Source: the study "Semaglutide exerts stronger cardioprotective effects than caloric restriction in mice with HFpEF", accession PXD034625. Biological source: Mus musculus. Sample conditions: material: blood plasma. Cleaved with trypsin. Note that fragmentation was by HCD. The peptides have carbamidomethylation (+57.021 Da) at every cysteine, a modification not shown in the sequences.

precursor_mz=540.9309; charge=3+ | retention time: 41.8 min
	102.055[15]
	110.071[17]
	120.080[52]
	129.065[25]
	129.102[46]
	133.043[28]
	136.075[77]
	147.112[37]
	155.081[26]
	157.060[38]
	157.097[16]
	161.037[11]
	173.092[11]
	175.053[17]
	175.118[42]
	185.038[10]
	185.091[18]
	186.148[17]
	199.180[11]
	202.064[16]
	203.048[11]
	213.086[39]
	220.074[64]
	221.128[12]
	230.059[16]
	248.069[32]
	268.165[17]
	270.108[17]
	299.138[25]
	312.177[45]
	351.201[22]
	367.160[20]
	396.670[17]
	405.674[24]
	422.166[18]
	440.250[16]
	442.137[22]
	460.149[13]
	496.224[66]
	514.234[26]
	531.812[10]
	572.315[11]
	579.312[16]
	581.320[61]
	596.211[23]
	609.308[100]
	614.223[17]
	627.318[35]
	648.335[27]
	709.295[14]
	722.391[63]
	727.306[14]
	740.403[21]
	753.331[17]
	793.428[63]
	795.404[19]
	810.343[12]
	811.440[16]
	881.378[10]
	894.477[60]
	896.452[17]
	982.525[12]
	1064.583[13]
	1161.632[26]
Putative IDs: {"CSPDPGLTALLSD(-h2o)HR": "uncertain", "CSPDPGLTALLS(-h2o)DHR": "outside chance"}
The doubt is over which residue is modified.
Source protein: Hemopexin (Hpx, Q91X72)
Fragment matches under the best match: 110.07: imm H | 133.04: a1 | 155.08: internal-PG | 157.10: internal-SP-CO | 173.09: internal-TA | 175.12: y1 | 185.09: internal-SP | 213.09: internal-PD | 220.07: a2 | 230.06: b2-H2O | 248.07: b2 | 268.17: internal-PGL | 270.11: internal-DPG | 312.18: y2 | 367.16: internal-PDPG | 440.25: internal-PGLTA | 442.14: b4-H2O | 460.15: b4 | 496.22: y4 | 572.32: y11-H2O²⁺ | 581.32: y11²⁺ | 596.21: b6-H2O | 609.31: y5 | 614.22: b6 | 709.30: b7-H2O | 722.39: y6 | 727.31: b7 | 793.43: y7 | 810.34: b8-H2O | 881.38: b9-H2O | 894.48: y8 | 1064.58: y10 | 1161.63: y11